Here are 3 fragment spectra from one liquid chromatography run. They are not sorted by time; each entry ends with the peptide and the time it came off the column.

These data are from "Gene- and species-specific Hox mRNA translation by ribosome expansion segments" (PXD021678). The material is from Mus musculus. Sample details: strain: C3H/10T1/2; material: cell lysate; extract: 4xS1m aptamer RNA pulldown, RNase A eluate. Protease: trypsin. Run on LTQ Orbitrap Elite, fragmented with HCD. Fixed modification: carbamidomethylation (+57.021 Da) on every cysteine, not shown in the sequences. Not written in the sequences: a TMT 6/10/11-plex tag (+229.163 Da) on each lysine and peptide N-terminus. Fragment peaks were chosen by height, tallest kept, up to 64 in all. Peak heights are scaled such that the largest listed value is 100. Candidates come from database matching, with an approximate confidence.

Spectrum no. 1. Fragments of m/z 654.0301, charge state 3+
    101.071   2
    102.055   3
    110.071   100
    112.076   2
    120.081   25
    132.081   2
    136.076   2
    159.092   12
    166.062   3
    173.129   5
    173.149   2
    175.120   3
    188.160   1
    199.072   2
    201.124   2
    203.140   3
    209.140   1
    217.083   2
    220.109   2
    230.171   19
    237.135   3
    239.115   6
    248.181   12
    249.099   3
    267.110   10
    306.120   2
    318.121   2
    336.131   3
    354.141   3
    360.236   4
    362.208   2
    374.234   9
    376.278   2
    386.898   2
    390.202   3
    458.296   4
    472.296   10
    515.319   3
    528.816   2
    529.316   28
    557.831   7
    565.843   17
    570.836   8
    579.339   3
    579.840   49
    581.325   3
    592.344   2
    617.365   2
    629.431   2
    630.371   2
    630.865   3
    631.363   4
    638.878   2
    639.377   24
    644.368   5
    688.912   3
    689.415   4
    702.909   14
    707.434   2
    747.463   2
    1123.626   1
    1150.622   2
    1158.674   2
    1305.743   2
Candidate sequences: {"CKPVNTFVHESLA": 0.99}
Fragment ions:
102.055: immonium E
110.071: immonium H
120.081: immonium F
173.129: SL-CO internal
199.072: ES-H2O internal
201.124: SL internal
203.140: y2
209.140: VH-CO internal
217.083: ES internal
230.171: whole tag
237.135: VH internal
239.115: HE-CO internal
249.099: HE-H2O internal
267.110: HE internal
336.131: HES-H2O internal
354.141: HES internal
362.208: a1
374.234: b2++
390.202: b1
472.296: b4++
529.316: b5++
570.836: b6-H2O++
579.840: b6++
644.368: b7-H2O++
702.909: b8++
747.463: b2
1158.674: b6
1305.743: b7
RT: 144.0 min

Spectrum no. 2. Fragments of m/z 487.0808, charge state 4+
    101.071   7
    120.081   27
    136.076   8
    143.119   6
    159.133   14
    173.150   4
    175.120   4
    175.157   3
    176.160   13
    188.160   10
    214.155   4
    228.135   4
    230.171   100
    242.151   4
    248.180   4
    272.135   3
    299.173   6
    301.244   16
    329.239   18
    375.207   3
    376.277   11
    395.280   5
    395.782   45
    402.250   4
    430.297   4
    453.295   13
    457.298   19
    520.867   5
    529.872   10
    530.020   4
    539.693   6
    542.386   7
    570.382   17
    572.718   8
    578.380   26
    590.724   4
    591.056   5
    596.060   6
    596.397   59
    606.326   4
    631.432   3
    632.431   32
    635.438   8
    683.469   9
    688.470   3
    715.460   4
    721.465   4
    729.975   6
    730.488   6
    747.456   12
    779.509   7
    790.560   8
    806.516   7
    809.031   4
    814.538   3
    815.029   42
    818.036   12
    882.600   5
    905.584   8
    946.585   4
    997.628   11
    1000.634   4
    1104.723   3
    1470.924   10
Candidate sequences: {"VQLIKN(+0.98)GKK": 0.99}
Fragment ions:
101.071: immonium Q
230.171: whole tag
301.244: a1
329.239: b1
376.277: y1
395.782: y3++
453.295: y4++
457.298: b2
520.867: b5++
539.693: y8+++
542.386: a3
570.382: b3
578.380: b6++
683.469: b4
688.470: y6++
790.560: y3
809.031: y8++
905.584: y4
RT: 136.6 min

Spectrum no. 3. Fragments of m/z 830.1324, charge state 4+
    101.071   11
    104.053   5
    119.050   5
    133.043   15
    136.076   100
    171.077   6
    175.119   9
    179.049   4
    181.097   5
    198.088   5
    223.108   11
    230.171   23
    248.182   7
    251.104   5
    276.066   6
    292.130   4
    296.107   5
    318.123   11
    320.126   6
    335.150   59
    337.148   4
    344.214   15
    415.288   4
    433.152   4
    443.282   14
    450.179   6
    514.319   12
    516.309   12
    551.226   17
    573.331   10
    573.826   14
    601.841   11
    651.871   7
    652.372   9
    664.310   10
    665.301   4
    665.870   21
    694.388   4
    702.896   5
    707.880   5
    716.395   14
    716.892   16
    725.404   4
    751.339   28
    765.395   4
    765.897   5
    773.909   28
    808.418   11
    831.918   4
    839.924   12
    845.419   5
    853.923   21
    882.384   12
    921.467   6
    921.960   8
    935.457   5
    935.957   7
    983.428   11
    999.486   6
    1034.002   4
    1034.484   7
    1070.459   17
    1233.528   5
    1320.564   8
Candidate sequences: {"NVACKNGQTN(+0.98)CYQSYSTMSITDCR": 0.95}
Fragment ions:
101.071: immonium Q
104.053: immonium M
133.043: immonium C(cam)
136.076: immonium Y
175.119: y1
223.108: SY-CO internal
230.171: whole tag
251.104: SY internal
276.066: N(+0.98)C internal
292.130: YQ internal
318.123: y2-NH3
320.126: STM internal
335.150: y2
344.214: b1
415.288: a2
433.152: y3-NH3
443.282: b2
450.179: y3
514.319: b3
516.309: b5++
551.226: y4
573.331: b6++
601.841: b7++
664.310: y5
665.870: b8++
707.880: b9-NH3++
716.395: b9++
716.892: b9++ iso1
751.339: y6
765.395: b10-NH3++
765.897: b10-NH3++ iso1
773.909: b10++
853.923: b11++
882.384: y7
935.457: b12++
935.957: b12++ iso1
983.428: y8
999.486: b13++
1034.002: b14-H2O++
1034.484: b14-NH3++
1070.459: y9
1233.528: y10
1320.564: y11
RT: 135.2 min